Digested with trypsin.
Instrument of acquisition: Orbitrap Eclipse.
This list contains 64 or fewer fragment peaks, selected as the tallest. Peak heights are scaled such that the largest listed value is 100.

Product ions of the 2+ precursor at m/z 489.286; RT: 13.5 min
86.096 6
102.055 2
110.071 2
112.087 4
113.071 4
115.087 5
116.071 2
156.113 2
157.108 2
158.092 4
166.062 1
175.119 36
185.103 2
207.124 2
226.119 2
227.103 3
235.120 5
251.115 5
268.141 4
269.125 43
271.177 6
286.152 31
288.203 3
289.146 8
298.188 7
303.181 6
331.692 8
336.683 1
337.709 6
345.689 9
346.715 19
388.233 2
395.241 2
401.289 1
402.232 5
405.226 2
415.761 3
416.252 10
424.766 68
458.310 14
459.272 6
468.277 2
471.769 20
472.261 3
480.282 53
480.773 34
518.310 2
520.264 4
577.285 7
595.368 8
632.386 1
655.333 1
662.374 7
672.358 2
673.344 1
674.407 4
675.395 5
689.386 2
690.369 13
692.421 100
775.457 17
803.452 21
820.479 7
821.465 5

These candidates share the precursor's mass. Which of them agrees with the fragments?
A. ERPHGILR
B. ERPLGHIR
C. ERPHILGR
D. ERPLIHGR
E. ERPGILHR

ERPHGILR, candidate A.

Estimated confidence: 99%
Fragment assignments: 175.119 -> y1 +R, 288.203 -> y2 +L, 401.289 -> y3 +I, 458.310 -> y4 +G, 595.368 -> y5 +H, 298.188 -> y5^2, 692.421 -> y6 +P, 346.715 -> y6^2, 424.766 -> y7^2 +R, 286.152 -> b2 +ER, 520.264 -> b4 +PH, 577.285 -> b5 +G, 289.146 -> b5^2, 690.369 -> b6 +I, 345.689 -> b6^2, 803.452 -> b7 +L, 402.232 -> b7^2, 157.108 -> y1-H2O, 158.092 -> y1-NH3, 271.177 -> y2-NH3, 675.395 -> y6-NH3, 416.252 -> y7-NH3^2, 268.141 -> b2-H2O, 269.125 -> b2-NH3, 672.358 -> b6-H2O, 673.344 -> b6-NH3, 336.683 -> b6-H2O^2, 102.055 -> a1, 662.374 -> a6, 775.457 -> a7, 480.282 -> parent-H2O^2, 480.773 -> parent-NH3^2, 207.124 -> PH-CO internal, 235.120 -> PH internal, 405.226 -> PHGI internal, 518.310 -> PHGIL internal, 86.096 -> imm(L/I), 110.071 -> imm(H), 112.087 -> imm(R-NH3)